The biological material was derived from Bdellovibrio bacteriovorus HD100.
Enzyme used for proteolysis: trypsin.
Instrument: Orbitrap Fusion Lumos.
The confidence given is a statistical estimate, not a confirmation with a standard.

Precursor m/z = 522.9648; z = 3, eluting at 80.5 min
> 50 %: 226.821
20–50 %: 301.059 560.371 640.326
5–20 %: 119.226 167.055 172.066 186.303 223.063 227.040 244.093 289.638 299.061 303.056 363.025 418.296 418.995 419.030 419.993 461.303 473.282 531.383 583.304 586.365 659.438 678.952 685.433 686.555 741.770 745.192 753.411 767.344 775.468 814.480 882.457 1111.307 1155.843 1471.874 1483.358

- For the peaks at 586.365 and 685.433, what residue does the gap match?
  The gap is 99.068, which matches valine (V), residue mass 99.068.

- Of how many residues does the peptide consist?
  11 residues.

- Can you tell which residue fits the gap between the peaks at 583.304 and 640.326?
  The observed gap, 57.022, agrees with the residue mass of glycine (G), 57.021.

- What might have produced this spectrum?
  [TMTpro]-YDGIEVLNLAR (99%)

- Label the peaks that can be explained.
  y4 at 473.28 | b2 at 583.30 | y5 at 586.37 | b3 at 640.33 | y6 at 685.43 | b4 at 753.41 | y7 at 814.48 | b5 at 882.46

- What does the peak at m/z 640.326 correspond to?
  m/z 640.326 = b3; the first 3 residues (YDG), charge 1+.

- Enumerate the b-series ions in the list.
  b2, b3, b4 and b5.

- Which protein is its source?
  Nitrogen assimilation regulatory protein NtrX (ntrX, Q6MIW1), residues 63 to 73.

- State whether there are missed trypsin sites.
  No.